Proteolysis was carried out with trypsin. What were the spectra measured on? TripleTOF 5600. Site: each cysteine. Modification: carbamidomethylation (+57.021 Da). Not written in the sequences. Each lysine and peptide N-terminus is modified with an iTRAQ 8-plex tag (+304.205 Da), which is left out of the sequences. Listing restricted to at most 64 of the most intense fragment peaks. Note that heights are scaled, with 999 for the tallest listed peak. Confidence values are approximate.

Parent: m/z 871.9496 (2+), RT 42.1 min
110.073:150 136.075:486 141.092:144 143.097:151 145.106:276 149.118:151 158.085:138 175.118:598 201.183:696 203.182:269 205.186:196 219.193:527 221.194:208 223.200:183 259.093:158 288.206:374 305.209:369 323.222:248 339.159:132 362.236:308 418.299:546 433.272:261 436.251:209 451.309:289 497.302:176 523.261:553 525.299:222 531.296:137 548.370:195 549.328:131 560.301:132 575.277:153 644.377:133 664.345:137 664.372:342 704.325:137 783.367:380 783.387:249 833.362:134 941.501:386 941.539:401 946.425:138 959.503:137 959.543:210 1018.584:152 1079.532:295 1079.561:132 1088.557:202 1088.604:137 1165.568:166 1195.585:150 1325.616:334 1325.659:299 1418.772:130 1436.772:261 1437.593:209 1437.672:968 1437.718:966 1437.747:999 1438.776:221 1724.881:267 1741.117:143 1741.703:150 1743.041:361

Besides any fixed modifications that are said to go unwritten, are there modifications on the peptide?
No modifications to list.

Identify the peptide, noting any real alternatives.
LMDLQLSDSNFR, confident

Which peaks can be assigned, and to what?
- 175.118: y1
- 418.299: b1
- 523.261: y4
- 549.328: b2
- 664.372: b3
- 1018.584: b6
- 1079.561: y9
- 1088.604: b7-NH3
- 1325.616: y11

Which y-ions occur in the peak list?
y1, y4, y9 and y11.

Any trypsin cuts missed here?
No missed sites.

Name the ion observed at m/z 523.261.
The identity of the m/z 523.261 peak is y4: the last 4 residues (SNFR), charge 1+.

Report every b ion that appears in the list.
b1, b2, b3 and b6.